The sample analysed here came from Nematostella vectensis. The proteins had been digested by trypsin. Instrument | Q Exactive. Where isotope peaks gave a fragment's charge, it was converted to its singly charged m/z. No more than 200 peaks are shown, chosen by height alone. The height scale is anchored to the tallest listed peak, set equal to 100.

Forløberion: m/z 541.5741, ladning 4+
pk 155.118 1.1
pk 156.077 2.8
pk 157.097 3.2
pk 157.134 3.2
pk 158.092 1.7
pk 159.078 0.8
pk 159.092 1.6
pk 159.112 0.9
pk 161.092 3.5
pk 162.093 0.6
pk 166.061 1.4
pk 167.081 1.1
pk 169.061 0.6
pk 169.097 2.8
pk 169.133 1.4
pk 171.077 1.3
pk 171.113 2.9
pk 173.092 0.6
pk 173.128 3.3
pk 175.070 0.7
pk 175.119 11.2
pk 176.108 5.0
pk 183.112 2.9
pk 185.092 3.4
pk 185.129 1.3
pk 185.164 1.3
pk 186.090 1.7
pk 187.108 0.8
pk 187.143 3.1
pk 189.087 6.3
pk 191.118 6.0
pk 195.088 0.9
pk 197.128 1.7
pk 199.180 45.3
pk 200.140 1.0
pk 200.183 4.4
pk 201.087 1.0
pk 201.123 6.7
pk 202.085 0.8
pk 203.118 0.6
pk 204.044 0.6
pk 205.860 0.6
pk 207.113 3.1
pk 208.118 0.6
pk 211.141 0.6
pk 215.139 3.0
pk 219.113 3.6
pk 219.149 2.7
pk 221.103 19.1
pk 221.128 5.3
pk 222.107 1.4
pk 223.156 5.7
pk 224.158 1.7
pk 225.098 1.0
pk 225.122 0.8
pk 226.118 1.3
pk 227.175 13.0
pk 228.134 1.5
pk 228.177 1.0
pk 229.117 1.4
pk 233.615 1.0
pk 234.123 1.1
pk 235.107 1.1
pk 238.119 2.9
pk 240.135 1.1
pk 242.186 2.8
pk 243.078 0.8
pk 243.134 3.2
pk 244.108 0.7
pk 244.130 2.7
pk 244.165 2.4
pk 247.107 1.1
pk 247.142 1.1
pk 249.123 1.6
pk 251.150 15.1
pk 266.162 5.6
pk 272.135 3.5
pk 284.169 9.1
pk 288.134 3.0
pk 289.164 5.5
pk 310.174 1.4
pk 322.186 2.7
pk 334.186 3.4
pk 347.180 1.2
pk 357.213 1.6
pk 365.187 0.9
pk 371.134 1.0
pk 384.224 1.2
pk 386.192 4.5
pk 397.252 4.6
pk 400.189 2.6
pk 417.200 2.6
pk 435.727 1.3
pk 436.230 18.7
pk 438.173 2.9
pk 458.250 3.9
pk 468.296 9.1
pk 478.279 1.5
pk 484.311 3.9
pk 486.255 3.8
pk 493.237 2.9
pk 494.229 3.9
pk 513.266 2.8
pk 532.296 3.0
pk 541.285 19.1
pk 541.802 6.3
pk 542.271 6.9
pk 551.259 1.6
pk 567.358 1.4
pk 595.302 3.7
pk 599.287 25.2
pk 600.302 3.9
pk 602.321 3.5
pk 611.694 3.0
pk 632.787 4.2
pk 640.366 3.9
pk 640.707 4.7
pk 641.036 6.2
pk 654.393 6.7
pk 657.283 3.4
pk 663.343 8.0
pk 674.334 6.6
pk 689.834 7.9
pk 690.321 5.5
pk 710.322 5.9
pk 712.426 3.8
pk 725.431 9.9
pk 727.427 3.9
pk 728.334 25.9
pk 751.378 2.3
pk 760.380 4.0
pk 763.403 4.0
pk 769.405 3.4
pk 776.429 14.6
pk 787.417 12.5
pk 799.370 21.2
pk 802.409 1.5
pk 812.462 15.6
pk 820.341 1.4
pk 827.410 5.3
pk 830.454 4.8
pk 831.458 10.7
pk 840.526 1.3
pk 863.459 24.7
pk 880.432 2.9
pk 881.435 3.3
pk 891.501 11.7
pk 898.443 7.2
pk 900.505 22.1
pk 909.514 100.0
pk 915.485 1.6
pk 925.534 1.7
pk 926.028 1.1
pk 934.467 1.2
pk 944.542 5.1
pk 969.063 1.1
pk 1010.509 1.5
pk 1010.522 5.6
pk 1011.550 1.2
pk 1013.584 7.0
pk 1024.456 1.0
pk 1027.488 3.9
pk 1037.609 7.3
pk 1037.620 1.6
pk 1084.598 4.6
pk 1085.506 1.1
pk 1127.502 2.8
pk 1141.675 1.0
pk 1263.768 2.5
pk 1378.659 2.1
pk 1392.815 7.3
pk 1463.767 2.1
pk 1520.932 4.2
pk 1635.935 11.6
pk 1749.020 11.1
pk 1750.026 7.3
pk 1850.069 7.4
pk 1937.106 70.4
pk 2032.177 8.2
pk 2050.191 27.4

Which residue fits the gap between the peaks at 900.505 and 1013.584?
The step is 113.079; leucine or isoleucine (L/I) has residue mass 113.084 and matches it.

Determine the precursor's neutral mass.
A neutral mass of 2162.267 Da follows from (m/z − 1.00728) × 4.

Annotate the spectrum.
internal-PS-CO = 157.10 | internal-AL-CO = 157.13 | internal-SA = 159.08 | internal-SV-CO = 159.11 | internal-ST-CO = 161.09 | internal-ST-CO 13C = 162.09 | internal-PS-H2O = 167.08 | internal-SV-H2O = 169.10 | internal-ST-H2O = 171.08 | internal-VA = 171.11 | internal-LS-CO = 173.13 | internal-LS-H2O = 183.11 | internal-PS = 185.09 | internal-AL = 185.13 | internal-SV = 187.11 | internal-TI-CO = 187.14 | internal-ST = 189.09 | internal-TI-H2O = 197.13 | a2 = 199.18 | a2 13C = 200.18 | internal-LS = 201.12 | internal-TI = 215.14 | internal-LH-CO = 223.16 | internal-LH-CO 13C = 224.16 | internal-EL-H2O = 225.12 | b2 = 227.18 | b2 13C = 228.18 | internal-ID = 229.12 | internal-LK = 242.19 | internal-EL = 243.13 | internal-DK = 244.13 | internal-LH = 251.15 | y2-H2O = 266.16 | y2 = 284.17 | internal-ALH = 322.19 | internal-IDK = 357.21 | internal-KPSA = 384.22 | y3 = 397.25 | internal-STID = 417.20 | y4 = 468.30 | internal-KELL = 484.31 | internal-IDKE = 486.26 | internal-PSASVA = 513.27 | y5 = 567.36 | y6 = 654.39 | y7 = 725.43 | y8 = 812.46 | y9-H2O = 891.50 | b8 = 900.51 | y9 = 909.51 | y17++ = 925.53 | y17++ 13C = 926.03 | y18++ = 969.06 | b9 = 1013.58 | y10 = 1037.61 | y12 = 1263.77 | y13 = 1392.82 | y14 = 1520.93 | y15 = 1635.94 | y16 = 1749.02 | y16 13C = 1750.03 | y17 = 1850.07 | y18 = 1937.11 | y19-H2O = 2032.18 | y19 = 2050.19

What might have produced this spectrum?
ILSTIDKELLKPSASVALHK
Reliability: confident, 99%
Other candidates: none

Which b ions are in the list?
b2, b8 and b9.

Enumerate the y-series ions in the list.
y2, y3, y4, y5, y6, y7, y8, y9, y10, y12, y13, y14, y15, y16, y17, y18 and y19.

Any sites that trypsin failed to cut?
1 left uncut: after K7.

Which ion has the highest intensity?
The signal at m/z 909.514 corresponds to y9, namely the last 9 residues (PSASVALHK), charge 1+.